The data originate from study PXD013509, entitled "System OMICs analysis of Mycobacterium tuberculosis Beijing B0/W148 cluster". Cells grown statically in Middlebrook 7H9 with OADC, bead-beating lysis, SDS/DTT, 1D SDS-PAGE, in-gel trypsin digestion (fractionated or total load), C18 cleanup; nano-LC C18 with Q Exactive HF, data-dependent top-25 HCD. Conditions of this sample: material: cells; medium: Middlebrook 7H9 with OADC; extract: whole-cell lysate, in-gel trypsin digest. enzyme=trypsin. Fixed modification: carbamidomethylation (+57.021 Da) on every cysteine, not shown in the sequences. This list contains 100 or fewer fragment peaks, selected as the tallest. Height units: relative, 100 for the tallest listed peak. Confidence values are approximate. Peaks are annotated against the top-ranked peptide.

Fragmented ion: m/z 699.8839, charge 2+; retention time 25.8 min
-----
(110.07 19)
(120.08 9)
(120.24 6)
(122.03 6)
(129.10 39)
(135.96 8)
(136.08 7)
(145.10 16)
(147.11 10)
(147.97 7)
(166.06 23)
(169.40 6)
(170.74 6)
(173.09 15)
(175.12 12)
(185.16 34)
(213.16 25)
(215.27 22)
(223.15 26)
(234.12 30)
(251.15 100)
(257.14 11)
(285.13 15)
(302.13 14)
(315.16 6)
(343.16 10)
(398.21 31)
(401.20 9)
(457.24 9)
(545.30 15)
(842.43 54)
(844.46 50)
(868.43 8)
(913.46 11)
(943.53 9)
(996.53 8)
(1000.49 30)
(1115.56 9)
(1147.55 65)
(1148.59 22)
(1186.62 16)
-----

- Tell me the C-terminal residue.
  That is lysine (K).

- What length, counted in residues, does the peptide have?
  It has 13 residues.

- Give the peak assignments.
  147.11 [y1], 844.46 [y7], 943.53 [y8], 1115.56 [y10], 1186.62 [y11], 213.16 [b2], 868.43 [b9], 129.10 [y1-H2O], 185.16 [a2]

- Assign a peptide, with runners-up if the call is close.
  IVAGDVPESLRDK
Match probability: 0.99

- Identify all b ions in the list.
  b2 and b9.

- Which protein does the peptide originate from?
  Chaperone protein ClpB (clpB, P9WPD1), residues 223 to 235.

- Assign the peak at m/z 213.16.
  It is b2 at m/z 213.16: the first 2 residues (IV), charge 1+.

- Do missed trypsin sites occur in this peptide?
  Cleavage did not occur after R11; the total is 1.